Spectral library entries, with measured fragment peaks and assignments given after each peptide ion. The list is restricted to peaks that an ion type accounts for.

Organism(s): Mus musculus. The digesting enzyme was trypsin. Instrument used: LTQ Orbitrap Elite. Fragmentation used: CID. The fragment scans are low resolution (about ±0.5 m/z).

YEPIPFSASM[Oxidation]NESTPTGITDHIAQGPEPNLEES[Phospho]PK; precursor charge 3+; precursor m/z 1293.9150
390.17	6	b3
503.17	7	b4
993.40	13	y8
1106.83	8	y21-98(2+) or y20(2+)
1126.82	89	y31(3+)
1155.67	18	y21(2+)
1196.96	100	y33(3+) or y22-18(2+)
1219.59	11	y10
1238.69	5	b23(2+)
1239.56	8	y34(3+)
1240.78	10	y23-18(2+)
1261.34	27	p-98(3+)
1265.12	10	y24-98(2+)
1276.43	22	y11
1277.60	13	y11 isotope
1387.53	8	y12-17
1388.64	5	y12-17 isotope
1452.62	5	b13-17
1475.59	10	y13
1476.69	8	y13 isotope
1488.41	16	y27(2+)
1518.35	13	y29-98(2+)
1523.96	5	y28(2+)
1640.28	13	y31-98(2+)
1689.36	56	y31(2+)
1769.93	13	b33-98(2+)
1794.49	14	y33(2+)
Confidence: secure